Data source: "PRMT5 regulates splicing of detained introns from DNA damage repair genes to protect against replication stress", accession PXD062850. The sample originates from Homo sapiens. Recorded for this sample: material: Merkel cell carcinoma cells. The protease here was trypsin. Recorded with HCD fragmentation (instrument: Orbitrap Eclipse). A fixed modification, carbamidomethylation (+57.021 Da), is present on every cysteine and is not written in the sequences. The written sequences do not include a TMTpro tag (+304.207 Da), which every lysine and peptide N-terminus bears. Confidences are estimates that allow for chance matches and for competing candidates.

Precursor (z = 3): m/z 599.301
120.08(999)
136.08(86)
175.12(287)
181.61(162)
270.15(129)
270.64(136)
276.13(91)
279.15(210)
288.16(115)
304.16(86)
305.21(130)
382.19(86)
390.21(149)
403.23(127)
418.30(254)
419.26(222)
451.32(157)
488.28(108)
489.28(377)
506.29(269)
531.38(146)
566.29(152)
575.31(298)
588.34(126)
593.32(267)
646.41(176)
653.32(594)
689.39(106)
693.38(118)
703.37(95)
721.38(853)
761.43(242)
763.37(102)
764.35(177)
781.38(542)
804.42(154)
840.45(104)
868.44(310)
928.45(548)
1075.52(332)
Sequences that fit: {"NSSQFFQSYVER": "99%"}
Mods: only the fixed ones; Elemental formula: C74[13C]7H119N19[15N]2O25; Calculated mass: 1794.8862 Da; Matched intensity: 73%; Bond coverage: 11 of 11; Protein: Cytoskeleton-associated protein 5 (CKAP5, Q14008); Position in protein: 1871-1882; Species: Homo sapiens; Observed mass: 1794.881 Da; Order taken from the database: none
Explained peaks:
120.08(999) [immonium F]
136.08(86) [immonium Y]
175.12(287) [y1]
181.61(162) [?]
270.15(129) [?]
270.64(136) [?]
276.13(91) [internal-QF]
279.15(210) [?]
288.16(115) [?]
304.16(86) [y2]
305.21(130) [cleaved tag]
382.19(86) [y6-18(2+)]
390.21(149) [?]
403.23(127) [y3]
418.30(254) [?]
419.26(222) [b1]
451.32(157) [?]
488.28(108) [b2-18]
489.28(377) [?]
506.29(269) [b2]
531.38(146) [?]
566.29(152) [y4]
575.31(298) [b3-18]
588.34(126) [?]
593.32(267) [b3]
646.41(176) [?]
653.32(594) [y5]
689.39(106) [?]
693.38(118) [a4]
703.37(95) [b4-18]
721.38(853) [b4]
761.43(242) [?]
763.37(102) [y6-18]
764.35(177) [y6-17]
781.38(542) [y6]
804.42(154) [?]
840.45(104) [a5]
868.44(310) [b5]
928.45(548) [y7]
1075.52(332) [y8]